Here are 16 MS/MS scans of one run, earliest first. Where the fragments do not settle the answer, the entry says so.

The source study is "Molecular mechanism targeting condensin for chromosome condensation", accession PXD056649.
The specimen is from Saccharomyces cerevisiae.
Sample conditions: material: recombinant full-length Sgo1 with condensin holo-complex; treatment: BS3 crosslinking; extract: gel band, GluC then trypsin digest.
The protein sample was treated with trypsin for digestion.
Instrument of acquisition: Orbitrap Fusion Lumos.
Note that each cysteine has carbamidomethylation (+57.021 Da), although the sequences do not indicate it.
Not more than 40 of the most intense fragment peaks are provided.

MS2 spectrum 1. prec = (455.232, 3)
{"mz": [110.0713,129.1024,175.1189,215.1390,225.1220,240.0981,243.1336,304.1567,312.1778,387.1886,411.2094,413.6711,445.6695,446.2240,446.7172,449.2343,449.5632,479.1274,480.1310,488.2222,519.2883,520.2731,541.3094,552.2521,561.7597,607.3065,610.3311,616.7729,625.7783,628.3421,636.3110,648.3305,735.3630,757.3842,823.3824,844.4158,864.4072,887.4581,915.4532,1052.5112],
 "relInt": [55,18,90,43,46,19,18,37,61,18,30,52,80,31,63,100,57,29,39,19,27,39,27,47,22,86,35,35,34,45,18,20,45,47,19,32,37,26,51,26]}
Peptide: RPSLSSESAHHR (confident, 99%)
Modifications: none | Residues the ladder does not order: R1-S5
What each peak is:
* 449.2343 = y(3)+
* 175.1189 = y(1)+
* 607.3065 = y(5)+
* 312.1778 = y(2)+
* 110.0713 = imm(H)
* 915.4532 = b(9)+
* 757.3842 = b(7)+
* 225.1220 = y(3)++
* 628.3421 = b(6)+
* 520.2731 = y(4)+
* 304.1567 = y(5)++
* 610.3311 = b(6)-H2O+
* 844.4158 = b(8)+
* 541.3094 = b(5)+
* 1052.5112 = b(10)+
* 887.4581 = a(9)+
* 823.3824 = y(7)+

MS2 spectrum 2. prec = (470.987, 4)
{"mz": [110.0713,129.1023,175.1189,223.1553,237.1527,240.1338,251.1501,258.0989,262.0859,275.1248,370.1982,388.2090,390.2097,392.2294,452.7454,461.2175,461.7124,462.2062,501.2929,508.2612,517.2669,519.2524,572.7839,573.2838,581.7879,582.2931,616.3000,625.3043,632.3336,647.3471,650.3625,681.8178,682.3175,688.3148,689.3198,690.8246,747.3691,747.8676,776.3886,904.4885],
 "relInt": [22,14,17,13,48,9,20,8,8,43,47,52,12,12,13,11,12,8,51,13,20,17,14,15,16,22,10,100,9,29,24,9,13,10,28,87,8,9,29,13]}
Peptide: HHLIMSEEKEKENTR (confident, 99%)
Modifications: none | Residues the ladder does not order: N13-T14
What each peak is:
* 625.3043 = y(10)++
* 690.8246 = y(11)++
* 388.2090 = b(3)+
* 501.2929 = b(4)+
* 370.1982 = b(3)-H2O+
* 275.1248 = b(2)+
* 776.3886 = y(6)+
* 647.3471 = y(5)+
* 110.0713 = imm(H)
* 582.2931 = y(9)++ M+1
* 517.2669 = y(8)++
* 251.1501 = b(4)++
* 519.2524 = y(4)+
* 175.1189 = y(1)+
* 581.7879 = y(9)++
* 573.2838 = y(9)-H2O++ M+1
* 572.7839 = y(9)-H2O++
* 452.7454 = y(7)++
* 682.3175 = y(11)-NH3++
* 904.4885 = y(7)+
* 508.2612 = y(8)-H2O++
* 390.2097 = y(3)+
* 616.3000 = y(10)-H2O++
* 681.8178 = y(11)-H2O++
* 747.8676 = y(12)++ M+1
* 632.3336 = b(5)+
* 747.3691 = y(12)++

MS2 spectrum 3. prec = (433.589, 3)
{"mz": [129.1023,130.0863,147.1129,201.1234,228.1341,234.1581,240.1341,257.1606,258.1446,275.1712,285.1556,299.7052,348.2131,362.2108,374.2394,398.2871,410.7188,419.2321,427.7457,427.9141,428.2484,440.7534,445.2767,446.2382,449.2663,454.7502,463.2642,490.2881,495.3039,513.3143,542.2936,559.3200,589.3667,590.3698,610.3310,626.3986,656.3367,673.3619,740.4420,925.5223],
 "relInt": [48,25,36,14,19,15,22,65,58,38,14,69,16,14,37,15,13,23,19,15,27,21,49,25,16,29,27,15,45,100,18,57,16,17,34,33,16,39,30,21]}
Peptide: RKLDLNNAVQK (confident, 99%)
Modifications: none | Residues the ladder does not order: R1-L3
What each peak is:
* 513.3143 = b(4)+
* 257.1606 = b(4)++
* 258.1446 = y(2)-NH3+
* 559.3200 = y(5)+
* 445.2767 = y(4)+
* 129.1023 = y(1)-H2O+
* 495.3039 = b(4)-H2O+
* 673.3619 = y(6)+
* 275.1712 = y(2)+
* 374.2394 = y(3)+
* 147.1129 = y(1)+
* 626.3986 = b(5)+
* 740.4420 = b(6)+
* 454.7502 = b(8)-NH3++
* 463.2642 = b(8)++
* 428.2484 = y(4)-NH3+
* 130.0863 = y(1)-NH3+
* 419.2321 = b(7)-NH3++
* 925.5223 = b(8)+
* 427.7457 = b(7)++
* 228.1341 = internal LN
* 542.2936 = y(5)-NH3+
* 656.3367 = y(6)-NH3+
* 427.9141 = precursor-NH3+++
* 398.2871 = b(3)+
* 285.1556 = internal NAV
* 362.2108 = b(6)-NH3++

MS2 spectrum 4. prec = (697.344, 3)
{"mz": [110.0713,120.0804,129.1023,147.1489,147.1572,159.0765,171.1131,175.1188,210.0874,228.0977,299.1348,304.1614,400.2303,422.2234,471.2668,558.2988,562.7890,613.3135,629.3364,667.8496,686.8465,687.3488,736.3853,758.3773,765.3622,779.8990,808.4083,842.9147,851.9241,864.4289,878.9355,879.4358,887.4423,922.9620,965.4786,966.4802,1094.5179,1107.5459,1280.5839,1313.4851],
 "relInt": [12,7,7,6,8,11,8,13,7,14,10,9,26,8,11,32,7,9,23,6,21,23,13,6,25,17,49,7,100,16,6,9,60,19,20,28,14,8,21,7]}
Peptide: ASSAASGSVFTPFNRPSHNR (confident, 99%)
Modifications: none | Residues the ladder does not order: A1-S2, P12-N19
What each peak is:
* 851.9241 = y(15)++
* 887.4423 = y(16)++
* 808.4083 = y(14)++
* 966.4802 = y(18)++
* 687.3488 = y(11)++ M+1
* 686.8465 = y(11)++
* 922.9620 = y(17)++
* 779.8990 = y(13)++
* 228.0977 = b(3)-H2O+
* 736.3853 = y(12)++
* 175.1188 = y(1)+
* 110.0713 = imm(H)
* 159.0765 = b(2)+
* 299.1348 = b(4)-H2O+
* 613.3135 = y(10)++
* 879.4358 = y(16)-NH3++ M+1
* 1107.5459 = y(9)-NH3+
* 842.9147 = y(15)-H2O++
* 120.0804 = imm(F)
* 562.7890 = y(9)++
* 878.9355 = y(16)-NH3++

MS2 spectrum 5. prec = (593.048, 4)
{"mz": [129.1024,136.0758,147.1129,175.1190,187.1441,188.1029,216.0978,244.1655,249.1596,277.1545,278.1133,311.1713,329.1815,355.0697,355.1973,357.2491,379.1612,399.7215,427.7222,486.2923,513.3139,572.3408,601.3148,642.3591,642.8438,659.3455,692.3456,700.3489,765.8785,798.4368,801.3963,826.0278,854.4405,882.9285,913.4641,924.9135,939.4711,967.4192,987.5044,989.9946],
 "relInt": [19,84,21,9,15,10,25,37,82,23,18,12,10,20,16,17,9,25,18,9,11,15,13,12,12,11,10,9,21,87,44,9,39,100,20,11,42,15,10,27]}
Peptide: IYNTLYAMDKDKDPETNPIK (confident, 98%)
Modifications: none | Residues the ladder does not order: I1-Y2, M8-D9, K10-K12, P14-E15, T16-N17, P18-I19
What each peak is:
* 882.9285 = y(15)++
* 798.4368 = y(7)+
* 136.0758 = imm(Y)
* 249.1596 = a(2)+
* 801.3963 = y(14)++
* 939.4711 = y(16)++
* 989.9946 = y(17)++
* 399.7215 = y(7)++
* 216.0978 = internal NT
* 277.1545 = b(2)+
* 147.1129 = y(1)+
* 765.8785 = y(13)++
* 913.4641 = y(8)+
* 129.1024 = y(1)-H2O+
* 278.1133 = internal YN
* 357.2491 = y(3)+
* 572.3408 = y(5)+
* 642.8438 = y(11)++
* 311.1713 = internal NTL-H2O
* 188.1029 = internal NT-CO
* 329.1815 = internal NTL
* 379.1612 = internal YNT

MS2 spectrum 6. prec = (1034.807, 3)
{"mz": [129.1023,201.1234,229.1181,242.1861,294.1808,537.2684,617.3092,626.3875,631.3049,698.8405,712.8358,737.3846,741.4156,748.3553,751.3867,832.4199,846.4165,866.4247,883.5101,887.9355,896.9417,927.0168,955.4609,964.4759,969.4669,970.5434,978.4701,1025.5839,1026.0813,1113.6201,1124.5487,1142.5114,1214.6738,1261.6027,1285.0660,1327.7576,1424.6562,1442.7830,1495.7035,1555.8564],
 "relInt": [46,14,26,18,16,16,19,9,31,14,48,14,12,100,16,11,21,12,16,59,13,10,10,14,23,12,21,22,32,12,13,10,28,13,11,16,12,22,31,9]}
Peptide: VELKEQSEQLKEQM[Oxidation]EDM[Oxidation]EESINEFK (probable, 90%)
Modifications: oxidation on M14 and oxidation on M17 | Residues the ladder does not order: V1-E2, L3-D16, M17-E18, S20-I21, N22-E23, F24-K25
What each peak is:
* 129.1023 = y(1)-H2O+
* 229.1181 = b(2)+
* 294.1808 = y(2)+
* 537.2684 = y(4)+
* 737.3846 = y(6)+
* 201.1234 = a(2)+
* 866.4247 = y(7)+
* 1142.5114 = y(9)+

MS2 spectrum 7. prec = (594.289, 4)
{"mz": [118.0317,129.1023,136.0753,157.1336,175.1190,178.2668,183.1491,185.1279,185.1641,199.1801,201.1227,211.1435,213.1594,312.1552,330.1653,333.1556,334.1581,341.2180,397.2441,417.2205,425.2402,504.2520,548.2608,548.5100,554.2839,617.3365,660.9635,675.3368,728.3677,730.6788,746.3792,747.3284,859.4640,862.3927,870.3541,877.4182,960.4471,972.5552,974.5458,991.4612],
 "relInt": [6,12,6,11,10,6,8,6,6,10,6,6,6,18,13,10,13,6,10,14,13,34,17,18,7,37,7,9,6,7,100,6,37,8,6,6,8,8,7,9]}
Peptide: LAPLIKEENDMENMADEQKR (probable, 90%)
Modifications: none | Residues the ladder does not order: L1-A2, P3-E12, D16-K19
What each peak is:
* 746.3792 = y(6)+
* 548.5100 = y(18)++++ M+1
* 548.2608 = y(18)++++
* 157.1336 = a(2)+
* 175.1190 = y(1)+
* 675.3368 = y(5)+
* 991.4612 = y(8)+
* 730.6788 = y(18)+++
* 728.3677 = y(6)-H2O+
* 185.1279 = b(2)+
* 877.4182 = y(7)+

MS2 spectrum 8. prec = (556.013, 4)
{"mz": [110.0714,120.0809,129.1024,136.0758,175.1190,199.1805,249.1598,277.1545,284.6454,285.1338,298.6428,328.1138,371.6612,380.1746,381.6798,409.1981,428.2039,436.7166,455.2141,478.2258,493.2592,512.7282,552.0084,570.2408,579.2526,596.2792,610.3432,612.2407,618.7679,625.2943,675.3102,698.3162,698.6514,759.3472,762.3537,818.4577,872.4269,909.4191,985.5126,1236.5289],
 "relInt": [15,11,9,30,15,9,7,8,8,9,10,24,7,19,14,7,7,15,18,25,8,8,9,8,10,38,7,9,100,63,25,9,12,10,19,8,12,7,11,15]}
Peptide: KNDTHYLLPDDFHFSTDR (confident, 99%)
Modifications: none | Residues the ladder does not order: N2-H5, S15-D17
What each peak is:
* 618.7679 = y(10)++
* 625.2943 = y(5)+
* 596.2792 = b(5)+
* 136.0758 = imm(Y)
* 478.2258 = y(4)+
* 675.3102 = y(11)++
* 328.1138 = internal PDD
* 762.3537 = y(6)+
* 380.1746 = b(6)++
* 455.2141 = y(7)++
* 436.7166 = b(7)++
* 110.0714 = imm(H)
* 1236.5289 = y(10)+
* 175.1190 = y(1)+
* 381.6798 = y(6)++
* 872.4269 = b(7)+
* 698.6514 = y(17)+++ M+1
* 985.5126 = b(8)+
* 120.0809 = imm(F)
* 579.2526 = b(5)-NH3+
* 298.6428 = b(5)++
* 759.3472 = b(6)+
* 285.1338 = internal FH
* 612.2407 = internal PDDFH
* 698.3162 = y(17)+++
* 277.1545 = internal YL
* 512.7282 = y(8)++
* 570.2408 = y(9)++
* 493.2592 = b(8)++
* 909.4191 = y(7)+
* 249.1598 = internal YL-CO
* 371.6612 = b(6)-NH3++
* 428.2039 = b(7)-NH3++

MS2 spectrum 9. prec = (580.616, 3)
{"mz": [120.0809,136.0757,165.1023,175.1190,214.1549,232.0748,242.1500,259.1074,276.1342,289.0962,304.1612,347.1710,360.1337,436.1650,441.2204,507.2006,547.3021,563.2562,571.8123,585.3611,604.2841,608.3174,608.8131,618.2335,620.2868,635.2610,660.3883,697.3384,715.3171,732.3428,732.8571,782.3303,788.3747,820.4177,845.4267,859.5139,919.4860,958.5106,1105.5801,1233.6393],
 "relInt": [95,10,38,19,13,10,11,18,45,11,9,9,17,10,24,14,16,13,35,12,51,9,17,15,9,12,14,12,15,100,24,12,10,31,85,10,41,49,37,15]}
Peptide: FQACQFLIQYHER (confident, 99%)
Modifications: only the fixed ones | Residues the ladder does not order: F1-Q2
What each peak is:
* 732.3428 = y(5)+
* 120.0809 = imm(F)
* 845.4267 = y(6)+
* 604.2841 = y(4)+
* 958.5106 = y(7)+
* 276.1342 = b(2)+
* 1105.5801 = y(8)+
* 732.8571 = y(11)++
* 441.2204 = y(3)+
* 175.1190 = y(1)+
* 259.1074 = b(2)-NH3+
* 608.8131 = y(9)-NH3++
* 360.1337 = internal QAC
* 1233.6393 = y(9)+
* 715.3171 = y(5)-NH3+
* 618.2335 = b(5)-NH3+
* 507.2006 = b(4)+
* 214.1549 = internal IQ-CO
* 782.3303 = b(6)+
* 635.2610 = b(5)+
* 697.3384 = y(10)++
* 289.0962 = internal CQ
* 242.1500 = internal IQ
* 232.0748 = internal AC
* 788.3747 = y(12)-NH3++
* 136.0757 = imm(Y)
* 436.1650 = internal CQF
* 347.1710 = b(3)+
* 608.3174 = y(9)-H2O++
* 304.1612 = y(2)+

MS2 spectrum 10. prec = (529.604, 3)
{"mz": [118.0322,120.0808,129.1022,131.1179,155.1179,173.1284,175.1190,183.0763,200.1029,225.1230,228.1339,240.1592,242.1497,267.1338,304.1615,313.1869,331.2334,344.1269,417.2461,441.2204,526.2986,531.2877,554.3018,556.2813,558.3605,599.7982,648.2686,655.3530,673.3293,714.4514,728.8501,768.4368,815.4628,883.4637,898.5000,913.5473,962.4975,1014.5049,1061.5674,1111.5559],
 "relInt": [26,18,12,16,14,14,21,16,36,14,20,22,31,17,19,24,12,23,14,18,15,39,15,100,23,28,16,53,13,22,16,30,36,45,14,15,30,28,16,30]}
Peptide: IQFSPMDITLHER (confident, 99%)
Modifications: none | Residues the ladder does not order: I1-Q2
What each peak is:
* 556.2813 = y(9)++
* 655.3530 = y(5)+
* 883.4637 = y(7)+
* 242.1497 = b(2)+
* 1111.5559 = y(9)+
* 768.4368 = y(6)+
* 599.7982 = y(10)++
* 1014.5049 = y(8)+
* 344.1269 = internal PMD
* 175.1190 = y(1)+
* 304.1615 = y(2)+
* 120.0808 = imm(F)
* 441.2204 = y(3)+
* 728.8501 = y(12)-NH3++
* 554.3018 = y(4)+
* 225.1230 = b(2)-NH3+
* 673.3293 = y(11)++

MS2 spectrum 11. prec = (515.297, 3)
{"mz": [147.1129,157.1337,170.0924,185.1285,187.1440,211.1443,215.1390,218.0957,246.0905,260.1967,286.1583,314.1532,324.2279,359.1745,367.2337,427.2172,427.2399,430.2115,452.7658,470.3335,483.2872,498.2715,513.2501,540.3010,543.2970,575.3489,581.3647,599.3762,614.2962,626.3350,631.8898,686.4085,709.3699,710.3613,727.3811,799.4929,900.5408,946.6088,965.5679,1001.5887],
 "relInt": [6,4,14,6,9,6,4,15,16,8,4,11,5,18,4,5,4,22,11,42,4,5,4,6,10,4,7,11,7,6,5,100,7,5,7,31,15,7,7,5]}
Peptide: NMLALTTLSEPLIK (confident, 99%)
Modifications: none | Residues the ladder does not order: N1-M2
What each peak is:
* 686.4085 = y(6)+
* 470.3335 = y(4)+
* 799.4929 = y(7)+
* 430.2115 = b(4)+
* 359.1745 = b(3)+
* 246.0905 = b(2)+
* 900.5408 = y(8)+
* 218.0957 = a(2)+
* 599.3762 = y(5)+
* 543.2970 = b(5)+
* 187.1440 = y(3)++
* 260.1967 = y(2)+
* 727.3811 = b(7)-H2O+
* 581.3647 = y(5)-H2O+
* 185.1285 = internal LA
* 147.1129 = y(1)+
* 626.3350 = b(6)-H2O+
* 211.1443 = internal PL
* 1001.5887 = y(9)+
* 324.2279 = internal PLI
* 427.2172 = internal LSEP
* 157.1337 = internal LA-CO
* 215.1390 = internal LT

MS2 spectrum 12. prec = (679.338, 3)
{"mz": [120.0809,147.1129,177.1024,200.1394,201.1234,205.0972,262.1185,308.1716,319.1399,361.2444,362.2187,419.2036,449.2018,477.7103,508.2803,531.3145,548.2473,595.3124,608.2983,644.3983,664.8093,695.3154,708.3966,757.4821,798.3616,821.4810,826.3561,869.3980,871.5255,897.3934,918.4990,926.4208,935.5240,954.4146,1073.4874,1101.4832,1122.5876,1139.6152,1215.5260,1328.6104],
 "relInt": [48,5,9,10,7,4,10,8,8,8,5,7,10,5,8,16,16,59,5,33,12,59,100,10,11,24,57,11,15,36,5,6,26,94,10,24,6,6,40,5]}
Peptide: RFDEFMAGFNIISM[Oxidation]TLK (confident, 99%)
Modifications: oxidation on M14 | Residues the ladder does not order: R1-D3, T15-L16
What each peak is:
* 708.3966 = y(6)+
* 954.4146 = b(8)+
* 695.3154 = b(5)+
* 595.3124 = y(5)+
* 826.3561 = b(6)+
* 120.0809 = imm(F)
* 1215.5260 = b(10)+
* 897.3934 = b(7)+
* 644.3983 = y(6)-CH4SO+
* 935.5240 = y(8)+
* 821.4810 = y(7)+
* 1101.4832 = b(9)+
* 531.3145 = y(5)-CH4SO+
* 548.2473 = b(4)+
* 871.5255 = y(8)-CH4SO+
* 664.8093 = b(11)++
* 869.3980 = a(7)+
* 798.3616 = a(6)+
* 757.4821 = y(7)-CH4SO+
* 262.1185 = internal FN
* 1073.4874 = a(9)+
* 449.2018 = b(7)++
* 177.1024 = internal GF-CO
* 508.2803 = y(4)+
* 319.1399 = internal GFN
* 361.2444 = y(3)+
* 419.2036 = b(3)+
* 201.1234 = internal IS
* 1139.6152 = y(10)+
* 926.4208 = a(8)+
* 1122.5876 = y(10)-NH3+
* 918.4990 = y(8)-NH3+
* 477.7103 = b(8)++
* 1328.6104 = b(11)+
* 147.1129 = y(1)+
* 205.0972 = internal GF

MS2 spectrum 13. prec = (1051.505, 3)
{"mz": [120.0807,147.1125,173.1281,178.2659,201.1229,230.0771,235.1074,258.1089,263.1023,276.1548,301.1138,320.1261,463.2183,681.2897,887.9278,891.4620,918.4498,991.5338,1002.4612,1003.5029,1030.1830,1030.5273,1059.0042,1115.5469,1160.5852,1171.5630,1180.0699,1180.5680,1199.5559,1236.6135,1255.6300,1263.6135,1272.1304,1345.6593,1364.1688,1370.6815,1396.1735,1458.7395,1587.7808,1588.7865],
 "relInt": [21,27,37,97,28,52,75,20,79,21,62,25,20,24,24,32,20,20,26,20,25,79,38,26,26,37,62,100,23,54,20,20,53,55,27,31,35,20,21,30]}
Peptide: DFVTM[Oxidation]AIEIINDIRDDDIEKQEQEEK (confident, 99%)
Modifications: oxidation on M5 | Residues the ladder does not order: D1-F2, I13-D17, I18-E19, K20-E24
What each peak is:
* 1180.5680 = y(19)++ M+1
* 263.1023 = b(2)+
* 235.1074 = a(2)+
* 1180.0699 = y(19)++
* 1345.6593 = y(22)++
* 1236.6135 = y(20)++
* 1272.1304 = y(21)++
* 230.0771 = internal ND
* 1059.0042 = y(17)++
* 173.1281 = internal VT-CO
* 1171.5630 = y(19)-NH3++
* 1396.1735 = y(23)++
* 201.1229 = internal VT
* 1364.1688 = y(23)-CH4SO++
* 147.1125 = y(1)+
* 1002.4612 = y(16)++
* 1115.5469 = y(18)++
* 1160.5852 = y(9)+
* 320.1261 = internal TM[Oxidation]A
* 681.2897 = b(6)+
* 887.9278 = y(14)++
* 276.1548 = y(2)+
* 120.0807 = imm(F)
* 463.2183 = b(4)+
* 258.1089 = internal QE
* 918.4498 = y(7)+
* 1263.6135 = b(11)+

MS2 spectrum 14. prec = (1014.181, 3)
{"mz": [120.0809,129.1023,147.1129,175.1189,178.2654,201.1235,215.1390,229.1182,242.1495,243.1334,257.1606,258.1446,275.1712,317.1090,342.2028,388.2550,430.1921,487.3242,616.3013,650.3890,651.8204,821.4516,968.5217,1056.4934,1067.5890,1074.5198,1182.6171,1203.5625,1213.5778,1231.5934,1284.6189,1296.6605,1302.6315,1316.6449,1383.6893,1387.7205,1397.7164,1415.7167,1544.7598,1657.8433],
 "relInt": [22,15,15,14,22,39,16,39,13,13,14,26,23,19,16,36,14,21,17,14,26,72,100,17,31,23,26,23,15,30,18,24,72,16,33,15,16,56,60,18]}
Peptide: EVIFNEIRDDAIELSNDVFGNYVIQK (confident, 99%)
Modifications: none | Residues the ladder does not order: E1-V2, F4-D10, G20-N21
What each peak is:
* 968.5217 = y(8)+
* 1302.6315 = b(11)+
* 821.4516 = y(7)+
* 1544.7598 = b(13)+
* 1415.7167 = b(12)+
* 201.1235 = a(2)+
* 229.1182 = b(2)+
* 388.2550 = y(3)+
* 1383.6893 = y(12)+
* 1067.5890 = y(9)+
* 1231.5934 = b(10)+
* 258.1446 = y(2)-NH3+
* 1182.6171 = y(10)+
* 651.8204 = b(11)++
* 1296.6605 = y(11)+
* 275.1712 = y(2)+
* 120.0809 = imm(F)
* 487.3242 = y(4)+
* 317.1090 = internal SND
* 1657.8433 = b(14)+
* 1284.6189 = b(11)-H2O+
* 616.3013 = b(10)++
* 342.2028 = b(3)+
* 1397.7164 = b(12)-H2O+
* 215.1390 = internal EI-CO
* 1387.7205 = a(12)+
* 147.1129 = y(1)+
* 129.1023 = y(1)-H2O+
* 1213.5778 = b(10)-H2O+
* 257.1606 = y(2)-H2O+
* 430.1921 = internal LSND
* 650.3890 = y(5)+
* 243.1334 = internal EI
* 242.1495 = internal IQ

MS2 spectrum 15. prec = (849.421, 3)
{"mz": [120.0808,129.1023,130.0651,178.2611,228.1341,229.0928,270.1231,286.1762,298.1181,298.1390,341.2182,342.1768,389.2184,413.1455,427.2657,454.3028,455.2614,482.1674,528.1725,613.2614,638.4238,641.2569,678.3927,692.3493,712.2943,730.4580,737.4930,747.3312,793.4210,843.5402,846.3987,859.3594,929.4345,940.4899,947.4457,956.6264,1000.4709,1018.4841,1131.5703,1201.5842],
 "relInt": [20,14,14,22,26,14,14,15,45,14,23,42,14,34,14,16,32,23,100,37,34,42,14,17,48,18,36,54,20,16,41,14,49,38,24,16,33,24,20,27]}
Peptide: DEIIM[Oxidation]VIEYAGNELFDYIVQR (possible, 60%)
What each peak is:
* 940.4899 = y(7)+
* 120.0808 = imm(F)
* 793.4210 = y(6)+
* 678.3927 = y(5)+
Probably mixed in: VLQLLAVIMDNIGEIDESLFNLLILSLNKR (4+, m/z 849.99): b(3)+ 341.2182, b(4)+ 454.3028, b(6)+ 638.4238, y(6)+ 730.4580, b(7)+ 737.4930, y(7)+ 843.5402, y(8)+ 956.6264

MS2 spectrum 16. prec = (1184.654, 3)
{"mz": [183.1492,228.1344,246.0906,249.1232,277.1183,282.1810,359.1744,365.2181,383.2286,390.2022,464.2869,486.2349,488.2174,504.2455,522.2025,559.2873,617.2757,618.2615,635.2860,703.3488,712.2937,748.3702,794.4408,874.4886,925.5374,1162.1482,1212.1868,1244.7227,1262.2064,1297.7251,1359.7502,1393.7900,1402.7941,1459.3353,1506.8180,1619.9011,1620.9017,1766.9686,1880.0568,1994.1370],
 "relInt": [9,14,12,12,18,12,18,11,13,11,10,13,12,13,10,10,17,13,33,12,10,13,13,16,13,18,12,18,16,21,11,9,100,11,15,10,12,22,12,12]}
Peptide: EFINMLPIATVGSSVIIFLFDLTRPETLSSIK (probable, 90%)
Modifications: none | Residues the ladder does not order: E1-F2, P7-I8, T10-V11, G12-I16, L22-R24, P25-K32
What each peak is:
* 1402.7941 = y(26)++
* 635.2860 = b(5)+
* 1766.9686 = y(15)+
* 1297.7251 = y(24)++
* 359.1744 = internal INM
* 277.1183 = b(2)+
* 1244.7227 = y(11)+
* 1162.1482 = y(21)++
* 617.2757 = b(5)-H2O+
* 874.4886 = y(8)+
* 1262.2064 = y(23)++
* 1506.8180 = y(13)+
* 228.1344 = internal IN
* 618.2615 = b(5)-NH3+
* 504.2455 = b(4)+
* 486.2349 = b(4)-H2O+
* 748.3702 = b(6)+
* 383.2286 = internal PIAT
* 249.1232 = a(2)+
* 1620.9017 = y(14)+ M+1
* 246.0906 = internal NM
* 1880.0568 = y(16)+
* 282.1810 = internal PIA
* 1459.3353 = y(27)++
* 390.2022 = b(3)+
* 1359.7502 = y(12)+
* 1619.9011 = y(14)+
* 1393.7900 = y(26)-H2O++